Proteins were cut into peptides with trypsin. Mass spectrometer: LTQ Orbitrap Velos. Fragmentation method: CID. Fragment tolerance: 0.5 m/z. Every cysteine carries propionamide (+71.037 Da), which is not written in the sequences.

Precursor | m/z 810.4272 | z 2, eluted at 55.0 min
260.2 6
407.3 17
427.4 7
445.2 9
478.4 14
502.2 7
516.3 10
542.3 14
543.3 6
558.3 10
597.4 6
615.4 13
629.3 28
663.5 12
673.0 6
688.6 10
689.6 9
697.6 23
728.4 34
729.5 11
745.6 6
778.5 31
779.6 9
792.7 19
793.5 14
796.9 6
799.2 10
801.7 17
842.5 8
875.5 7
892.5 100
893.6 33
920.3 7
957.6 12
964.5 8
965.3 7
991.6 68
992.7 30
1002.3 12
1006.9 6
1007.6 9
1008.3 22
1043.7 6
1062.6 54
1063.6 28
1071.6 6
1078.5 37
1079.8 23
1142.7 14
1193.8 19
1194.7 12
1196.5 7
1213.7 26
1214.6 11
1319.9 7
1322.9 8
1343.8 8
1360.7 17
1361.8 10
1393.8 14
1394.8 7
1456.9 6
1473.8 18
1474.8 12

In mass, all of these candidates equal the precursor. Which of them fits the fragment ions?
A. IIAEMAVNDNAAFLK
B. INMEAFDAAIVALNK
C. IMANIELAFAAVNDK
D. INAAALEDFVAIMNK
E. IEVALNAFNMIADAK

A
The counts of b and y ions that match are 24 for A, 5 for B, 3 for C, 1 for D and 2 for E.

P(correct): 99%
Annotation: {"260.2": "y2", "407.3": "y3", "427.4": "b4", "478.4": "y4", "558.3": "b5", "597.4": "y11^2", "629.3": "b6", "663.5": "y6", "688.6": "y13-H2O^2", "697.6": "y13^2", "728.4": "b7", "729.5": "b7 M+1", "778.5": "y7", "779.6": "y7 M+1", "801.7": "precursor-H2O^2", "842.5": "b8", "875.5": "y8-NH3", "892.5": "y8", "893.6": "y8 M+1", "957.6": "b9", "991.6": "y9", "992.7": "y9 M+1", "1062.6": "y10", "1063.6": "y10 M+1", "1071.6": "b10", "1142.7": "b11", "1193.8": "y11", "1194.7": "y11 M+1", "1196.5": "b12-NH3", "1213.7": "b12", "1214.6": "b12 M+1", "1322.9": "y12", "1343.8": "b13-NH3", "1360.7": "b13", "1361.8": "b13 M+1", "1393.8": "y13", "1394.8": "y13 M+1", "1456.9": "b14-NH3", "1473.8": "b14", "1474.8": "b14 M+1"}